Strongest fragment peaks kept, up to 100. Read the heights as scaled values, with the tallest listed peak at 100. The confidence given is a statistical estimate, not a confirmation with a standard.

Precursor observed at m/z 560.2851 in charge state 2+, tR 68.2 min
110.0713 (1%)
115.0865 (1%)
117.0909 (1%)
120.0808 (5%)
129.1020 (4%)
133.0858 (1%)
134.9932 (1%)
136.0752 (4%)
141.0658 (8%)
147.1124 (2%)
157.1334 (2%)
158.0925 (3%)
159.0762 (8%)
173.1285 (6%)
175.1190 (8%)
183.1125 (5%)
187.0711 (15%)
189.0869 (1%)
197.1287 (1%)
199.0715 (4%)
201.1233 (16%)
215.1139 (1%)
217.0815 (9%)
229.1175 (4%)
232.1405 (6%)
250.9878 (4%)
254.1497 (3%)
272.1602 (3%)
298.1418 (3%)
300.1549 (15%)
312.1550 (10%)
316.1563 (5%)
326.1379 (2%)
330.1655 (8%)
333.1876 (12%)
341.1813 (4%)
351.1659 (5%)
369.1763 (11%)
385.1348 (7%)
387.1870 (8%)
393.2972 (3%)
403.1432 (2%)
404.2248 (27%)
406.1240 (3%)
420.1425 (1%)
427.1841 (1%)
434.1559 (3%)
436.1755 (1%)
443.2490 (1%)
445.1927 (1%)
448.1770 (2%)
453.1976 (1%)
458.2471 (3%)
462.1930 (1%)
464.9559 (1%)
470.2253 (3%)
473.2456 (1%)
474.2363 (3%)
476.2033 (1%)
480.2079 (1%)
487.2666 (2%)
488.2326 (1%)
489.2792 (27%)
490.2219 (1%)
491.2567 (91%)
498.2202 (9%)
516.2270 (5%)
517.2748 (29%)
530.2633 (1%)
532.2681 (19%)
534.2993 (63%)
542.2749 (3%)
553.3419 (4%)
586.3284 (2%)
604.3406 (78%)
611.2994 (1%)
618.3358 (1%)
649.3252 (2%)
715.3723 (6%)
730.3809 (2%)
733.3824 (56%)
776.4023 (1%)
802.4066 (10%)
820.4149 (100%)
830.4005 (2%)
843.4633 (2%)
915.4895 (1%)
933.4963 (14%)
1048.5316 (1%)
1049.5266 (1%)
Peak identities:
175.1190	y_1 +R
232.1405	y_2 +G
333.1876	y_3 +T
404.2248	y_4 +A
491.2567	y_5 +S
604.3406	y_6 +L
733.3824	y_7 +E
820.4149	y_8 +S
933.4963	y_9 +L
1048.5316	y_10 +D
187.0711	b_2 +AD
300.1549	b_3 +L
387.1870	b_4 +S
516.2270	b_5 +E
158.0925	y_1-NH3
215.1139	y_2-NH3
473.2456	y_5-H2O
586.3284	y_6-H2O
715.3723	y_7-H2O
802.4066	y_8-H2O
915.4895	y_9-H2O
458.2471	y_9-H2O++
369.1763	b_4-H2O
498.2202	b_5-H2O
611.2994	b_6-H2O
159.0762	a_2
272.1602	a_3
488.2326	a_5
173.1285	internal LS-CO
183.1125	internal LS-H2O
189.0869	internal SE-CO
199.0715	internal SE-H2O
201.1233	internal LS
217.0815	internal SE
229.1175	internal DL
312.1550	internal LSE-H2O
330.1655	internal LSE
443.2490	internal LSEL
445.1927	internal DLSE
1049.5266	y_10 M+1
First choice: ADLSELSATGR
Estimated probability: 99%
Next best: none found
Modifications: none; Chemical formula: C45H78N14O19; Bonds covered: 10 of 10; Order not shown by the fragments: none

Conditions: Species: Homo sapiens. Fragmentation | HCD.